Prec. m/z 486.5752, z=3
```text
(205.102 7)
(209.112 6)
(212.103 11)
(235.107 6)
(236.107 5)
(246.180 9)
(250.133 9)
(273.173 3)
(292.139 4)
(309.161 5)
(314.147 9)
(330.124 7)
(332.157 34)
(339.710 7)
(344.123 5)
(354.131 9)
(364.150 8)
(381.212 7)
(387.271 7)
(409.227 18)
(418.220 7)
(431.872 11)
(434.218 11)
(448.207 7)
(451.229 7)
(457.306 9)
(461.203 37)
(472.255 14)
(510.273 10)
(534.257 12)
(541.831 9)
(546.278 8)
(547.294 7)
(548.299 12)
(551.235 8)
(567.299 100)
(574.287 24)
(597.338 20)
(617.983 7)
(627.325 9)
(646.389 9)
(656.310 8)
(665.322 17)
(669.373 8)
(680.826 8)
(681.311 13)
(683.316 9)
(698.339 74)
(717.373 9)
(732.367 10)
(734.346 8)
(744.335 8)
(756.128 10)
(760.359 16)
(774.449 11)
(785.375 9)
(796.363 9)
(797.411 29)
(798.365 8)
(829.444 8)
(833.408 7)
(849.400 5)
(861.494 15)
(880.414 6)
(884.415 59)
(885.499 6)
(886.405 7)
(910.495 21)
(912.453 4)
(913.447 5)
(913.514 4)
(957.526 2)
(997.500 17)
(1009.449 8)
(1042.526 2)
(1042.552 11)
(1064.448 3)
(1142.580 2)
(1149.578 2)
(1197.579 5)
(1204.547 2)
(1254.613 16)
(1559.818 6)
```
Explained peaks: 409.227: y3 +HPR, 510.273: y4 +T, 567.299: y5 +G, 698.339: y6 +M, 884.415: y7 +W, 997.500: y8 +L, 1197.579: y10 +AE, 680.826: y11++ +Y, 332.157: b3 +PYA, 461.203: b4 +E, 574.287: b5 +L, 760.359: b6 +W, 681.311: y6-NH3, 314.147: b3-H2O, 732.367: a6, 235.107: int. YA, 364.150: int. YAE
Sequence: PYAELWMGTHPR 0.90
Modifications: none
Molecular formula: C67H96N18O17S
Calculated mass: 1456.6922 Da
Precursor error: +8.0 ppm
Explained intensity: 45%
Bond coverage: 9 of 11
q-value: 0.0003
Source protein: Mannose-6-phosphate isomerase (Mpi, Q924M7)
Location: 45-56
Neutral mass: 1456.704 Da
Residues whose order the peaks leave open: H10-R12

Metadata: Biological source: Mus musculus. The digest was prepared with trypsin. Acquisition was done on timsTOF Pro. The software merged each recognised isotope cluster into one peak at charge 1.